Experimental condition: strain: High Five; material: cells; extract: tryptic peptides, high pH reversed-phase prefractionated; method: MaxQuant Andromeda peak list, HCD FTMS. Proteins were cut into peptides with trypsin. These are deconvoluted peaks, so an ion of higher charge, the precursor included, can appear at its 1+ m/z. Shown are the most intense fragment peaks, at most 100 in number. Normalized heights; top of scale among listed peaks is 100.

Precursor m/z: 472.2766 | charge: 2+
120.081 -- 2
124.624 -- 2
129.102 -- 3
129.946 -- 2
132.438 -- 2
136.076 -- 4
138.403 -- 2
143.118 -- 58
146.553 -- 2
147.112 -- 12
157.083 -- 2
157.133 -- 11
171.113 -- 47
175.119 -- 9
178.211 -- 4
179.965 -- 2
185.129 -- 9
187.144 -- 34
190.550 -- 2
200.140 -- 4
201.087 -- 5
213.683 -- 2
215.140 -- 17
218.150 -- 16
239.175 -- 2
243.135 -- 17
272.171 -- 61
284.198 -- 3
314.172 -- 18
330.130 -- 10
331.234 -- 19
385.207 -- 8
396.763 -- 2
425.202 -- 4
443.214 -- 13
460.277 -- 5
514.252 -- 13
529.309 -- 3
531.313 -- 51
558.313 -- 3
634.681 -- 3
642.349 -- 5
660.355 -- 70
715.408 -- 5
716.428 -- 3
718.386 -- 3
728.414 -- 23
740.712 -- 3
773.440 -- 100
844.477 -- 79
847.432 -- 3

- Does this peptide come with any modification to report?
  Negative.

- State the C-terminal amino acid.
  The residue is lysine (K).

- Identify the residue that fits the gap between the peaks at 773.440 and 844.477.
  The separation is 71.037, consistent with alanine (A) at residue mass 71.037.

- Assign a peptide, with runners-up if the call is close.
  1) VALEAELAK	confident

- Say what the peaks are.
  129.102: y1-H2O+; 143.118: a2+; 147.112: y1+; 157.133: int(AL-CO); 171.113: b2+; 185.129: int(AL); 200.140: y2-H2O+; 201.087: int(EA); 215.140: int(LE-CO); 218.150: y2+; 243.135: int(LE); 284.198: b3+; 314.172: int(ALE); 330.130: int(EAE); 331.234: y3+; 385.207: int(ALEA); 443.214: int(LEAE); 460.277: y4+; 531.313: y5+; 642.349: y6-H2O+; 660.355: y6+; 773.440: y7+; 844.477: y8+